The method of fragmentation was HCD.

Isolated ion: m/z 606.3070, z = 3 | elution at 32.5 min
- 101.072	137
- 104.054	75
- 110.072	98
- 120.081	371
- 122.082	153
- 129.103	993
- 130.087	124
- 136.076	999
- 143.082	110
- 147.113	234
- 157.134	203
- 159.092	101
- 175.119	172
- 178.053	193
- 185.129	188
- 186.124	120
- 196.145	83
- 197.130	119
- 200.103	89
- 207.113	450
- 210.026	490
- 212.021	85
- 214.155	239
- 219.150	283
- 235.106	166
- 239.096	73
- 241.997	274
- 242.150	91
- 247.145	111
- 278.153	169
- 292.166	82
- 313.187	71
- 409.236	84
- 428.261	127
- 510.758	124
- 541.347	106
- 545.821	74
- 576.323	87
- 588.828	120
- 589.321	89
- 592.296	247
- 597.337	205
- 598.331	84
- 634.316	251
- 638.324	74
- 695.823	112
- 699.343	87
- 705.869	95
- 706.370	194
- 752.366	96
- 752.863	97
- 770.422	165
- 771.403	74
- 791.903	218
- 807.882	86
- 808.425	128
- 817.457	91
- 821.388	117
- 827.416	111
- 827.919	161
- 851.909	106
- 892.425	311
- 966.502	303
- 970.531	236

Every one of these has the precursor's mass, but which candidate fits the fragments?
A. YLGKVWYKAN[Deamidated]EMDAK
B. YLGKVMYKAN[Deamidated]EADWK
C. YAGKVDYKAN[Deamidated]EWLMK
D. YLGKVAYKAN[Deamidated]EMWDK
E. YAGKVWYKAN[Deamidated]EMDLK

Option C, YAGKVDYKAN[Deamidated]EWLMK.

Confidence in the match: high
Assignments: 104.054 immonium M; 129.103 y1-18; 130.087 y1-17; 136.076 immonium Y; 147.113 y1; 159.092 immonium W; 207.113 a2; 235.106 b2; 278.153 y2; 510.758 y8^2; 592.296 y9^2; 634.316 b6; 699.343 y11^2; 706.370 y5; 791.903 y13^2; 821.388 y6; 827.416 y14^2; 827.919 y14^2 isotope; 892.425 y7